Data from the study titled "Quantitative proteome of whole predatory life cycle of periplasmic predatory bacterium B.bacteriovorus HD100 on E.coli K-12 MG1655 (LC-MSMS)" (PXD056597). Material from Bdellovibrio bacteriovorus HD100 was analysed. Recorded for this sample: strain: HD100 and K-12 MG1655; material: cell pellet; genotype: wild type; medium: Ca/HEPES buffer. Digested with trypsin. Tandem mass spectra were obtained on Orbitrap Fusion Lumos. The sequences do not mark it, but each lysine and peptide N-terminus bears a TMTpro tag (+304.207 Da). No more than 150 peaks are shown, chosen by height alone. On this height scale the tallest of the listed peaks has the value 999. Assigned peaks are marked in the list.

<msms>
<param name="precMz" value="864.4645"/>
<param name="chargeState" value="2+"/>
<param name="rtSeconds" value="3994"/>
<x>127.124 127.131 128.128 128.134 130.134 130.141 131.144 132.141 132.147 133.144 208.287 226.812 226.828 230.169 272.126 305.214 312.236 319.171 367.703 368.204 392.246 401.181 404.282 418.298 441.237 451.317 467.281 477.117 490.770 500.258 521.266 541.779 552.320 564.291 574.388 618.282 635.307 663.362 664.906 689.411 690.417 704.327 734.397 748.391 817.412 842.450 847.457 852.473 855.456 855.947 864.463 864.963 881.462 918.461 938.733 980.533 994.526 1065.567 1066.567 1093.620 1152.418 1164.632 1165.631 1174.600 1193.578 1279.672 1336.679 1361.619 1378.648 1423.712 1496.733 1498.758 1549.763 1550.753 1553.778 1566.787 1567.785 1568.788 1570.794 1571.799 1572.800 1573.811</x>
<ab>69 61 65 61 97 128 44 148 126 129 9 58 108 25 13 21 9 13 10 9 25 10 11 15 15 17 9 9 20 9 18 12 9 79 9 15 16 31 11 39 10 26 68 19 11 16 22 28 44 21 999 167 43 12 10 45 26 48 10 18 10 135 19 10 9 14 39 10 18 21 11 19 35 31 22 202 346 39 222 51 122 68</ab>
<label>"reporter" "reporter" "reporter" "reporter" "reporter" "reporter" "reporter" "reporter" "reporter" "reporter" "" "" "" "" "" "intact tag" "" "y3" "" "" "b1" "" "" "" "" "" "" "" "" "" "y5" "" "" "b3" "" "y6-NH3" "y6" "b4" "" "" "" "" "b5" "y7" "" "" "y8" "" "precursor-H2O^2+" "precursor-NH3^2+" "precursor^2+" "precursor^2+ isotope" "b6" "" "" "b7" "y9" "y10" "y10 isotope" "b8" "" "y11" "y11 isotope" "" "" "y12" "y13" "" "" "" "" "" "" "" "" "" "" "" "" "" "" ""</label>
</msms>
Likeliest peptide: SGDVAFVINTTSGR
Match confidence: 99%
Other candidates: -
Formula: C68[13C]7H123N19[15N]2O25
Theoretical neutral mass: 1726.9175 Da
Error: -1.7 ppm
Explained intensity: 62%
Cleavages seen: 10 of 13
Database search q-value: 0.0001
Taxon: Bdellovibrio bacteriovorus
Residues the ladder does not order: S12-R14